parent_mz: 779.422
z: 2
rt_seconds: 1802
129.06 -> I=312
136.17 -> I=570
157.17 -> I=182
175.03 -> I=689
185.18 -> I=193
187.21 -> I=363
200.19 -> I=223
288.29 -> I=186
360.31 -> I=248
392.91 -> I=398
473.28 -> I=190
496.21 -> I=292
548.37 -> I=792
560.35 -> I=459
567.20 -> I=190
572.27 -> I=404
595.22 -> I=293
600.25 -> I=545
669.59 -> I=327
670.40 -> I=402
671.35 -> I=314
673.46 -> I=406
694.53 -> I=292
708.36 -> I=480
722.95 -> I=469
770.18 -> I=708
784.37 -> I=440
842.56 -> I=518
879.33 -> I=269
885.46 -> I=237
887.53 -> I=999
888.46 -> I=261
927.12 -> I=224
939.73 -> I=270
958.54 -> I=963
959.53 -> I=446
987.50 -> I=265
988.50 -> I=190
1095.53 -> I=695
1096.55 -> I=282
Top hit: LGYEHADVLSLGKR, probability 99%
Chemical formula: C69H112N20O21
Calculated monoisotopic mass: 1556.8311 Da
Backbone bonds with an ion: 10 of 13
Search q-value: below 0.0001
Residues whose order the peaks leave open: Y3-E4, D7-V8, G12-K13
Peak labels:
| m/z | ion |
|---|---|
| 136.17 | imm. Y |
| 157.17 | y1-H2O |
| 175.03 | y1 |
| 360.31 | y3 |
| 473.28 | y4 |
| 548.37 | y10++ |
| 560.35 | y5 |
| 572.27 | a5 |
| 600.25 | b5 |
| 673.46 | y6 |
| 694.53 | y12++ |
| 722.95 | y13++ |
| 770.18 | precursor-H2O++ |
| 885.46 | b8 |
| 887.53 | y8 |
| 888.46 | y8 iso1 |
| 958.54 | y9 |
| 959.53 | y9 iso1 |
| 1095.53 | y10 |
| 1096.55 | y10 iso1 |

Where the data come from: Digestion enzyme: trypsin. Fragmentation was carried out by HCD, with Orbitrap Fusion as the instrument. Fragment masses are of low resolution, good to about 0.5 m/z.